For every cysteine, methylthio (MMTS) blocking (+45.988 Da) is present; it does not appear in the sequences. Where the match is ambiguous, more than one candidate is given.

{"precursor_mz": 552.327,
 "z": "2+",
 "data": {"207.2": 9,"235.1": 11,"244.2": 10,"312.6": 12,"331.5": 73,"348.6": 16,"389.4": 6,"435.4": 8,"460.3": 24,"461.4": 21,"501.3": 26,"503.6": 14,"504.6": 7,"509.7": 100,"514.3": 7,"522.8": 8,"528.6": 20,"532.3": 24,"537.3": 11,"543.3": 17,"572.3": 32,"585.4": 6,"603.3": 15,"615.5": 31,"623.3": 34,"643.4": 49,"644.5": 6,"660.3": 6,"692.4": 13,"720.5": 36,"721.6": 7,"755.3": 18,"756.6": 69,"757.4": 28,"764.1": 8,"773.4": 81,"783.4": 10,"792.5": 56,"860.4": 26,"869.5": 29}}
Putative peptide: SFLLAAGISPK (near certain)
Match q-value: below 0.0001
Stretches of unproven order: S1-F2, P10-K11
Annotation:
207.2	a2
235.1	b2
244.2	y2
435.4	y9^2+
501.3	y5
514.3	b5-H2O
532.3	b5
543.3	parent-H2O^2+
572.3	y6
585.4	b6-H2O
603.3	b6
643.4	y7
644.5	y7 M+1
660.3	b7
756.6	y8
773.4	b8
860.4	b9
869.5	y9

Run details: Source organism: Bemisia tabaci. Sample details: material: whole adult insects; medium: cotton seedlings. The proteins underwent trypsin digestion. Instrument of acquisition: LTQ Orbitrap Velos. Fragments were measured at unit resolution, so match them within 0.5 m/z.